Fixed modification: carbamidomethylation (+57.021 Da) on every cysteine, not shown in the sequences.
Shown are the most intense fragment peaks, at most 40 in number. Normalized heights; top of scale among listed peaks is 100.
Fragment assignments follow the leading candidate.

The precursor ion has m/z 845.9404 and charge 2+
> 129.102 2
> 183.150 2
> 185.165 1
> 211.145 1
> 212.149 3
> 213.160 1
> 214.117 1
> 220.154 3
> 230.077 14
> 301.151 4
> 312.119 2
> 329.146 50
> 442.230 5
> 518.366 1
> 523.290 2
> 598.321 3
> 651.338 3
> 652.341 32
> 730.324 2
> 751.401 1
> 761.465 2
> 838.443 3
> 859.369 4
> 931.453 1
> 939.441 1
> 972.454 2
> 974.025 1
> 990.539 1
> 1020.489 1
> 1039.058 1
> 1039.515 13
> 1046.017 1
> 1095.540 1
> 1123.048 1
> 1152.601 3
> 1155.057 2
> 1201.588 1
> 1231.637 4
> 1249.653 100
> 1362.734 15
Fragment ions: int. LP-28 183.150, int. VL-28 185.165, int. LP 211.145, y2 212.149, int. VL 213.160, b2 230.077, a3 301.151, b3-17 312.119, b3 329.146, b4 442.230, int. PLSNSV 598.321, y6 652.341, y7 751.401, y8 838.443, y10 1039.515, y11 1152.601, y12-18 1231.637, y12 1249.653, y13 1362.734
Putative peptide: NDVLPLSNSVPEDVGK[+8.0142] (0.99)
Error: -0.1 ppm | Species: Homo sapiens | Residues whose order the peaks leave open: N1-D2, S7-N8, P11-V14, G15-K16

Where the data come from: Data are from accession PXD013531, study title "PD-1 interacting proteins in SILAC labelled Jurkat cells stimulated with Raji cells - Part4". The sample comes from Homo sapiens. Sample conditions: strain: Jurkat T cells with heavy-labelled Raji B cells; material: PD-1-OST affinity-purified complexes from cell lysate; extract: Strep-Tactin affinity purification. Digest: trypsin. The spectra were recorded on Orbitrap Fusion Lumos. Fragments with a clear isotope pattern were recalculated as singly charged ions.